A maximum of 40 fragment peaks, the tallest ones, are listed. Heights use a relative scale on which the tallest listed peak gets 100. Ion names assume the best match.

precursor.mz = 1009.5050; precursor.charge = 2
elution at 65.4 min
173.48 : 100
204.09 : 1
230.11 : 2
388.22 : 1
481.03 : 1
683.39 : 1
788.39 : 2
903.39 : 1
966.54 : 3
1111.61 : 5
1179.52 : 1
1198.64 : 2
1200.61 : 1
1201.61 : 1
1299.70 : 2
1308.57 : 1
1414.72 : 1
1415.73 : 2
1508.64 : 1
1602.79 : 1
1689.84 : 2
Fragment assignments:
1111.61 y10
230.11 b3
1198.64 y11
1689.84 y16
1299.70 y12
788.39 y7
1415.73 y13+i
1414.72 y13
1602.79 y15
Top hit: TGAVSSTDTSPLLNEVSSPR
Confidence: highly likely
Runners-up: none in contention
Modifications: none
Calculated mass: 2016.9964 Da
Precursor mass error: -0.5 ppm
Explained intensity: 14%
Bonds covered: 8 of 19
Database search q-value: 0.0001
Observed mass: 2016.995 Da
Order not fixed by the main ion series: T1-A3, S6-T7, P11-L13, N14-R20

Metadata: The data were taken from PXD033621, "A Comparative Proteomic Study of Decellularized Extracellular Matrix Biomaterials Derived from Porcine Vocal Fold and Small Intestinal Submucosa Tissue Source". The sample material stems from Sus scrofa. The sample: material: small intestinal submucosa; treatment: decellularized (commercial). Digestion: trypsin. The instrument used was Orbitrap Fusion.